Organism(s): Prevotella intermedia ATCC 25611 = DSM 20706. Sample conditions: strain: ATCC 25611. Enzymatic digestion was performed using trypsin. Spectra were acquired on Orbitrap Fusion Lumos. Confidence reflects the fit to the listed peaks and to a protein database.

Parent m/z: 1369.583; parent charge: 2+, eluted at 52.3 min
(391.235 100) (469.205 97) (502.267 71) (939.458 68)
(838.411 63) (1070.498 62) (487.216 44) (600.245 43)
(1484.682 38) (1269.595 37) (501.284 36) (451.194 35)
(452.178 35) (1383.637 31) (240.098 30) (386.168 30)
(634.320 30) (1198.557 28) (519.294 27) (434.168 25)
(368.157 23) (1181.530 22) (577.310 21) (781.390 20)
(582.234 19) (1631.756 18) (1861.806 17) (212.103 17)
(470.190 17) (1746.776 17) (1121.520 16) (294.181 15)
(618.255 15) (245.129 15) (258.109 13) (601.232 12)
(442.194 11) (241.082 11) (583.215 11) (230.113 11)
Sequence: [Acetyl]-TNQTMMQDDFTNAQMTGFDQPFK (90%)
Chemical formula: C116H172N30O41S3; Measured neutral mass: 2737.151 Da
Fragment matches:
(391.235 100) [y3] (469.205 97) [b4-H2O] (502.267 71) [y4-NH3] (939.458 68) [y8]
(838.411 63) [y7] (1070.498 62) [y9] (487.216 44) [b4] (600.245 43) [b5-H2O]
(1484.682 38) [y13] (1269.595 37) [y11] (501.284 36) [y4-H2O] (451.194 35) [unassigned]
(452.178 35) [unassigned] (1383.637 31) [y12] (240.098 30) [b2-H2O] (386.168 30) [b3]
(634.320 30) [y5] (1198.557 28) [y10] (519.294 27) [y4] (434.168 25) [unassigned]
(368.157 23) [b3-H2O] (1181.530 22) [y10-NH3] (577.310 21) [unassigned] (781.390 20) [y6]
(582.234 19) [unassigned] (1631.756 18) [y14] (1861.806 17) [y16] (212.103 17) [unassigned]
(470.190 17) [b4-NH3] (1746.776 17) [y15] (1121.520 16) [unassigned] (294.181 15) [y2]
(618.255 15) [b5] (245.129 15) [internal-PF] (258.109 13) [b2] (601.232 12) [b5-NH3]
(442.194 11) [unassigned] (241.082 11) [b2-NH3] (583.215 11) [unassigned] (230.113 11) [a2]